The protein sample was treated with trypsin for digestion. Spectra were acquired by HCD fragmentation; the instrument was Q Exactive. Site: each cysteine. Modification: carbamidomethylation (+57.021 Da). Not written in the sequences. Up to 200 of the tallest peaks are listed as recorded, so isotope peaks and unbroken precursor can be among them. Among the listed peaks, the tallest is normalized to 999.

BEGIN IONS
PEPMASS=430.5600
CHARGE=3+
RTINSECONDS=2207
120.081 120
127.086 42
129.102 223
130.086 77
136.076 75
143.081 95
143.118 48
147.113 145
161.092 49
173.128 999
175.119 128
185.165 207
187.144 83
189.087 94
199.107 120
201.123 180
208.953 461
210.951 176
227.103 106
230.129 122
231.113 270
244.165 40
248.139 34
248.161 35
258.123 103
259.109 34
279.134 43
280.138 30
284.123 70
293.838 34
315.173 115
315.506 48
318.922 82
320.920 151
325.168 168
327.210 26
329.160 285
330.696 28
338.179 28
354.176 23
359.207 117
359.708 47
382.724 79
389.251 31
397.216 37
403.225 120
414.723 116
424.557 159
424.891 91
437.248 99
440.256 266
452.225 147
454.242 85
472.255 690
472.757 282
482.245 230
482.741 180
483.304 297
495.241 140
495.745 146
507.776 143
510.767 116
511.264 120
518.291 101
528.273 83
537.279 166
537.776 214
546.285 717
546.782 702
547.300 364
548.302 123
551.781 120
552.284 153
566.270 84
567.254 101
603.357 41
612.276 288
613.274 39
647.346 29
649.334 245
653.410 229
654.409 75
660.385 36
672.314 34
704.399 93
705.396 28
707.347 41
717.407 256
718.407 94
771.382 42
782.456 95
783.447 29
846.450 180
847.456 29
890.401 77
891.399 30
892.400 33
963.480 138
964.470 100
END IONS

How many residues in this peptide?
Its length is 11 residues.

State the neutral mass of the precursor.
It is 1288.658 Da, since (m/z − 1.00728) × 3 gives that value.

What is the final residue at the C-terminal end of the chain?
K, that is, lysine.

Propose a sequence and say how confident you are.
QFAPEGIM[+15.9949]RPK
Confidence: secure, 98%

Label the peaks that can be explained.
472.255 → y8 2+
547.300 → y4
483.304 → y4-CH4SO
612.276 → b6-H2O
329.160 → b3-H2O
472.757 → y8 2+ 13C
440.256 → y8-CH4SO 2+
717.407 → y6
653.410 → y6-CH4SO
129.102 → y1-H2O
846.450 → y7
424.557 → precursor-H2O 3+
147.113 → y1
507.776 → y9 2+
548.302 → y4 13C
120.081 → immonium F
359.207 → y6 2+
414.723 → y7-H2O 2+
315.173 → y8 3+
258.123 → b2-H2O
782.456 → y7-CH4SO
718.407 → y6 13C
424.891 → precursor-H2O 3+ 13C
890.401 → b8
130.086 → y1-NH3
654.409 → y6-CH4SO 13C
284.123 → internal PEG
315.506 → y8 3+ 13C
359.708 → y6 2+ 13C
244.165 → y2
613.274 → b6-H2O 13C
660.385 → y5
248.139 → a2
259.109 → b2-NH3
892.400 → b8 13C2
891.399 → b8 13C
847.456 → y7 13C
330.696 → y5 2+
327.210 → y6-CH4SO 2+